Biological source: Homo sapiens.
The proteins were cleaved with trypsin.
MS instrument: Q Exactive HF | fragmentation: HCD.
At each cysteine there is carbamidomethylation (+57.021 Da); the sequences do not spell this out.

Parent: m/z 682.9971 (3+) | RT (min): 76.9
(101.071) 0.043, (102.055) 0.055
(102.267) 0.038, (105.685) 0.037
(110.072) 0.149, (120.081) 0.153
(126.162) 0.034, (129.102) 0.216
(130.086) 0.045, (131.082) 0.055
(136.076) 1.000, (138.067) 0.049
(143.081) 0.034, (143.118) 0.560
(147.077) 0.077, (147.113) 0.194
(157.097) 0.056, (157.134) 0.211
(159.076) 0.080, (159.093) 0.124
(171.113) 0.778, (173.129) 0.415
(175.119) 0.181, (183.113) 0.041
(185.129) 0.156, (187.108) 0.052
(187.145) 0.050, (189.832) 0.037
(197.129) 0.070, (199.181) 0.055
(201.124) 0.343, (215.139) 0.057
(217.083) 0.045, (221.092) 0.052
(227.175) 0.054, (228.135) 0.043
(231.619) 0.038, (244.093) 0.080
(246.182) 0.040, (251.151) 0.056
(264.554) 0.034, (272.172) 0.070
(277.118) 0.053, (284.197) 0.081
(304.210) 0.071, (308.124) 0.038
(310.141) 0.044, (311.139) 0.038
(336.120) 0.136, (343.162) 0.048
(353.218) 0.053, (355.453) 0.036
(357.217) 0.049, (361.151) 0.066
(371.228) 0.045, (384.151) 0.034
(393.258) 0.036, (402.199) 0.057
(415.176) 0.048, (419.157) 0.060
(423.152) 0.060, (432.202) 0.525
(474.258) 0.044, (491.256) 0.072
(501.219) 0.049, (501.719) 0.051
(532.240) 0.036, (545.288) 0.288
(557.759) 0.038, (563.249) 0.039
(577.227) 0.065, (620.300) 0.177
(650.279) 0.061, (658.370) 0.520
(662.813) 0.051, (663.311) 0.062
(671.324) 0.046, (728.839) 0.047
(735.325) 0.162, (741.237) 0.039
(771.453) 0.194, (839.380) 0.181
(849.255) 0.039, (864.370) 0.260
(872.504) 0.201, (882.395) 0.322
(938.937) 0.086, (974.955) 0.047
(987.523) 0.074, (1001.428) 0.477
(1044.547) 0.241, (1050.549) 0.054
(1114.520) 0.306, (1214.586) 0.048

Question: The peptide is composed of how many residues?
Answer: Length: 18 residues.

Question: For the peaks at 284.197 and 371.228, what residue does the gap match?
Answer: The gap comes to 87.031. The residue that fits is serine (S), residue mass 87.032.

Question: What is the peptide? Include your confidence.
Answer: VALSGYDQVLHEDETTNR [secure]

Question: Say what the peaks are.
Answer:
mz,ion
175.12,y1 +R
491.26,y4 +TTN
620.30,y5 +E
735.33,y6 +D
864.37,y7 +E
1001.43,y8 +H
501.22,y8 2+
1114.52,y9 +L
557.76,y9 2+
671.32,y11 2+ +QV
728.84,y12 2+ +D
882.40,y15 2+ +SGY
938.94,y16 2+ +L
171.11,b2 +VA
284.20,b3 +L
371.23,b4 +S
662.81,y11-NH3 2+
353.22,b4-H2O
143.12,a2
157.13,int(AL-CO)
173.13,int(LS-CO)
183.11,int(LS-H2O)
185.13,int(AL)
201.12,int(LS)
221.09,int(GY)
228.14,int(QV)
244.09,int(DQ)
251.15,int(LH)
308.12,int(SGY)
336.12,int(GYD)
343.16,int(DQV)
423.15,int(SGYD)
101.07,Imm-Q
102.06,Imm-E
110.07,Imm-H
136.08,Imm-Y
501.72,y8 2+ 13C
663.31,y11-NH3 2+ 13C

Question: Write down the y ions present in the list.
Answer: y1, y4, y5, y6, y7, y8, y9, y11, y12, y15 and y16.

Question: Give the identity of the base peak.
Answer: Ion: Imm-Y. m/z: 136.076. Corresponds to the immonium ion of tyrosine.

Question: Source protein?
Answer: Guanine nucleotide-binding protein G(o) subunit alpha (GNAO1, P09471), residues 226 to 243.